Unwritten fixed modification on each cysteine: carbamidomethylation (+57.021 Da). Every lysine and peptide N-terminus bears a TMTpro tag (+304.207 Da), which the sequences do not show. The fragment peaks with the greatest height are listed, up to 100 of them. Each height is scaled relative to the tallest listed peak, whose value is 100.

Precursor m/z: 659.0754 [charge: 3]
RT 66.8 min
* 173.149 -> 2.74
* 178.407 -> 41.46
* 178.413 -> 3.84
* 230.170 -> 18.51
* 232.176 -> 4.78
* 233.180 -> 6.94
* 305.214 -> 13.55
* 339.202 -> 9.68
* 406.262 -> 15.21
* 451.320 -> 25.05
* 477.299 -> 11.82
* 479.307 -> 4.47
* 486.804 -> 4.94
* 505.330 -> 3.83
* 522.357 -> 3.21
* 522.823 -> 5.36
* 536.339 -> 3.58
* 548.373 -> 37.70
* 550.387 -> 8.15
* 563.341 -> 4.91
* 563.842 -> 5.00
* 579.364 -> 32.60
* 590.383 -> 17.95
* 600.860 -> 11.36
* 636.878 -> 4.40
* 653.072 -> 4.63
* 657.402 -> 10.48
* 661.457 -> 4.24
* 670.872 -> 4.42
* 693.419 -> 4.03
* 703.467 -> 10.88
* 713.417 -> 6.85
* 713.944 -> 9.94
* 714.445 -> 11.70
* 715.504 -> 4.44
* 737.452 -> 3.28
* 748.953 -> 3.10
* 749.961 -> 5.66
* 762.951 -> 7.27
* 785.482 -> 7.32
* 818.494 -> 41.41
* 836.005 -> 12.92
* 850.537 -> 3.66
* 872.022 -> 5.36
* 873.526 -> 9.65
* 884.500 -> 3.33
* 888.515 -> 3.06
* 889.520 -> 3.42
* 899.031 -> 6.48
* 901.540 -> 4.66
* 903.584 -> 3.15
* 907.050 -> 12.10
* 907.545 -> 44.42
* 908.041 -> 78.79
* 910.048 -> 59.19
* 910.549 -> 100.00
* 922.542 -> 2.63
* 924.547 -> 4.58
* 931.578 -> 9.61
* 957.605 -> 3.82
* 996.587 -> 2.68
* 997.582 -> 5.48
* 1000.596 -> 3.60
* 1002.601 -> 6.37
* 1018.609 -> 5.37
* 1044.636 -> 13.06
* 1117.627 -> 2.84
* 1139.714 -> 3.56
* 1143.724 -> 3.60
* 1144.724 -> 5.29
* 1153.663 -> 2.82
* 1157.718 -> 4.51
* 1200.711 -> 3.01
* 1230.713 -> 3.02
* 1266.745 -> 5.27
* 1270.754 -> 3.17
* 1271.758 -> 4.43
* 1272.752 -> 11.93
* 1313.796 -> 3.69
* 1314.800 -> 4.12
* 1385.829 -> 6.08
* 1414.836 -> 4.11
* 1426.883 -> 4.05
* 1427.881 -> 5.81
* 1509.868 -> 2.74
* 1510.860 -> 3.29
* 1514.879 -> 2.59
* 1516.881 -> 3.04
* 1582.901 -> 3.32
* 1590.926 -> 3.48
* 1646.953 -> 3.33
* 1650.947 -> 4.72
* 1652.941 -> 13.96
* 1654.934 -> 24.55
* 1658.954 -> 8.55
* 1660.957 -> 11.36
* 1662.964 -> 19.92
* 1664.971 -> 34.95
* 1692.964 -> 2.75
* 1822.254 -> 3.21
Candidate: VAKDLNPGVK plus a sodium ion in place of a proton (+21.982 Da), site not determined
Confidence: very likely, 90%
Source protein: LIM and cysteine-rich domains protein 1 (LMCD1, Q9NZU5)
Fragment annotation:
  305.214 whole tag
  451.320 y(1)
  522.823 b(4)(2+)
  550.387 y(2)
  579.364 b(5)(2+)
  590.383 y(3)-NH3
  653.072 precursor-H2O(3+)
  713.417 b(8)(2+)
  762.951 b(9)(2+)
  818.494 y(5)
  931.578 y(6)
  1044.636 b(4)
  1139.714 b(5)-H2O
  1157.718 b(5)
  1271.758 b(6)

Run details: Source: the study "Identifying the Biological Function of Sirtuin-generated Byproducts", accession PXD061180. The biological source of the sample is Homo sapiens. Sample details: strain: HCT116; material: cell lysate; extract: soluble fraction after 48-58 °C heat gradient; multiplexed treatments: water control, O-acetyl-ADP-ribose, ADP-ribose, nicotinamide, NAD, AMP (1 mM each). Digestion: trypsin. Spectra were recorded on Orbitrap Fusion Lumos using HCD fragmentation.